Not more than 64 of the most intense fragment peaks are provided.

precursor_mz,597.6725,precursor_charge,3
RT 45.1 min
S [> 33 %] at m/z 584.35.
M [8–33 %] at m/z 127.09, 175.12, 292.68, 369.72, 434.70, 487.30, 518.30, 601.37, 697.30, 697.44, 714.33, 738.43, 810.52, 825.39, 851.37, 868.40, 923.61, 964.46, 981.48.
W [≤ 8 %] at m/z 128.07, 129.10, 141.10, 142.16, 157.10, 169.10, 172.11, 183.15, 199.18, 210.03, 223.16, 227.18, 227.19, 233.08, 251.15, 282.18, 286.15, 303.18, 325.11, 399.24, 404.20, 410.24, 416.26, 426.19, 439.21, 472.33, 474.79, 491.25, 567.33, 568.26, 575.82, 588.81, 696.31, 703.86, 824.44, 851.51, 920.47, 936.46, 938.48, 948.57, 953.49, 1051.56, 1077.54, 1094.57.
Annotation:
- y(1), 175.12
- y(2), 303.18
- y(3), 416.26
- y(4), 487.30
- y(5), 584.35
- y(5)(2+), 292.68
- y(6), 697.44
- y(7), 810.52
- y(8), 923.61
- b(2), 251.15
- b(4), 439.21
- b(5), 568.26
- b(6), 697.30
- b(7), 868.40
- b(7)(2+), 434.70
- b(8), 981.48
- b(8)(2+), 491.25
- b(9), 1094.57
- y(2)-NH3, 286.15
- y(3)-NH3, 399.24
- y(5)-NH3, 567.33
- b(7)-NH3, 851.37
- b(7)-NH3(2+), 426.19
- b(8)-NH3, 964.46
- b(9)-NH3, 1077.54
- a(2), 223.16
- a(8), 953.49
- int(PA-CO), 141.10
- int(PA), 169.10
- int(IL-CO), 199.18
- int(IL), 227.18
- int(LPA), 282.18
- int(PAIQ), 410.24
Possible peptides: {"HIGMEEK[Carbamyl]ILLPAIQR": "90%"}
Modified residues: carbamylation on K7
Molecular formula: C79H135N23O22S
Calculated monoisotopic mass: 1789.9873 Da
Error: +4.7 ppm
Backbone bonds with an ion: 12 of 14
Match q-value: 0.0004
From protein: Hemerythrin-like domain-containing protein (NITINOP_0167, A0A0S4KLA6)
Organism: Candidatus Nitrospira
Order not shown by the fragments: H1-I2, G3-M4

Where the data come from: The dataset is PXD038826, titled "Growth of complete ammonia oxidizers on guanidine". The sample derives from Candidatus Nitrospira inopinata. Protease for the digest: trypsin. Mass spectrometer: Q Exactive HF. Fragmentation method: HCD.